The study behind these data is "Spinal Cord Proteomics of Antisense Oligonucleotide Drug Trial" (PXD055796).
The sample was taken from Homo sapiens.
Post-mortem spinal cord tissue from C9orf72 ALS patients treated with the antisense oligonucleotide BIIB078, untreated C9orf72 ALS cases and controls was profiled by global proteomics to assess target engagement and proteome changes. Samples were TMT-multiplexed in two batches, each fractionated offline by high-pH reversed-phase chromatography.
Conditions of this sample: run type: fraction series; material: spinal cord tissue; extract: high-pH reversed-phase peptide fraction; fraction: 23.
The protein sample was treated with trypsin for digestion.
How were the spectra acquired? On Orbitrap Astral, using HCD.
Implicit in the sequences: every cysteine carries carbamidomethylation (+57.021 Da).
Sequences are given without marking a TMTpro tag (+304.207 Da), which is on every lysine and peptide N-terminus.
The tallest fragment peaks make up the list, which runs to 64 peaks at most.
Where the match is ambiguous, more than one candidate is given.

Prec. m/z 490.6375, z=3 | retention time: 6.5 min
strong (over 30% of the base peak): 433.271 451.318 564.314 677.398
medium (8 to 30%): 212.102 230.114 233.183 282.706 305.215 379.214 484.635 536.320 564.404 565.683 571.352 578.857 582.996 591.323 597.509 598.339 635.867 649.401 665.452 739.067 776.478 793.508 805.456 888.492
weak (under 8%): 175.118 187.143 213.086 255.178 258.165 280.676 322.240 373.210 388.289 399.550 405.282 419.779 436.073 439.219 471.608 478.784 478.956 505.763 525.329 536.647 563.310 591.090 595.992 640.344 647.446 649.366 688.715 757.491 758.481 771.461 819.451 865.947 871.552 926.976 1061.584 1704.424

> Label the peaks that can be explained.
451.318 y1
564.404 y2
282.706 y2 2+
665.452 y3
793.508 y4
433.271 b1
564.314 b2
677.398 b3
805.456 b4
647.446 y3-H2O
776.478 y4-NH3
888.492 b5-H2O
405.282 a1
536.320 a2
649.401 a3
484.635 prec-H2O 3+
212.102 int QT-H2O
230.114 int QT
305.215 tag ion

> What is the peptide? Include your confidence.
QMLQTLK [0.99]

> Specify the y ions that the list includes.
y1, y2, y3 and y4.